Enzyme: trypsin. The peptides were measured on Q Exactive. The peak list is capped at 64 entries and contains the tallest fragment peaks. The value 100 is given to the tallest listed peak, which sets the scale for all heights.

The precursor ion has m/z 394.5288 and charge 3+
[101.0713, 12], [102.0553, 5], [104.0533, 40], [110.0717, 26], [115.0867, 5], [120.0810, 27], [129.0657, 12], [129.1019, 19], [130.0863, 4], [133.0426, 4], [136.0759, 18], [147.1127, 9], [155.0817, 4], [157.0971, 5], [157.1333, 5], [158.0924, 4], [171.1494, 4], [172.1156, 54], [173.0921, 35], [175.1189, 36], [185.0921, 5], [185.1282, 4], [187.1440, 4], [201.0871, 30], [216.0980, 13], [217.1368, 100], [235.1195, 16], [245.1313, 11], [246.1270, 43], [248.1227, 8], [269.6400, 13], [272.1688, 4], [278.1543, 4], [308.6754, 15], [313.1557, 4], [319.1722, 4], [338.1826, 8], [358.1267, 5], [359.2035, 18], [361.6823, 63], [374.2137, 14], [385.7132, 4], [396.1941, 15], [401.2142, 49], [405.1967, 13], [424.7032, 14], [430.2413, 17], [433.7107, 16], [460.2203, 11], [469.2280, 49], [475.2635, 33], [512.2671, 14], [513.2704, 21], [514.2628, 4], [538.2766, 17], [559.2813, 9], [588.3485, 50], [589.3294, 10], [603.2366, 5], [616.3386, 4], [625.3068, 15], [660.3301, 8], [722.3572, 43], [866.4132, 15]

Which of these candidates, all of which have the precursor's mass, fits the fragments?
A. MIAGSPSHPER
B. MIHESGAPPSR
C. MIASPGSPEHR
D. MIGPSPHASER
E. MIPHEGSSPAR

Option A. The b and y ion matches total 14 for A, 4 for B, 9 for C, 4 for D and 4 for E.

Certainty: 99%
Assigned peaks: y1+ at 175.1189 | y3+ at 401.2142 | y4+ at 538.2766 | y4++ at 269.6400 | y5+ at 625.3068 | y5++ at 313.1557 | y6+ at 722.3572 | y6++ at 361.6823 | y7++ at 405.1967 | y8+ at 866.4132 | y8++ at 433.7107 | y9++ at 469.2280 | b2+ at 245.1313 | b5+ at 460.2203 | y1-NH3+ at 158.0924 | y7-H2O++ at 396.1941 | y8-H2O++ at 424.7032 | a2+ at 217.1368 | internal AG-CO at 101.0713 | internal AG at 129.0657 | internal SP-CO at 157.0971 | internal IA-CO at 157.1333 | internal SP at 185.0921 | internal IA at 185.1282 | internal AGS at 216.0980 | internal HP at 235.1195 | E immonium at 102.0553 | M immonium at 104.0533 | H immonium at 110.0717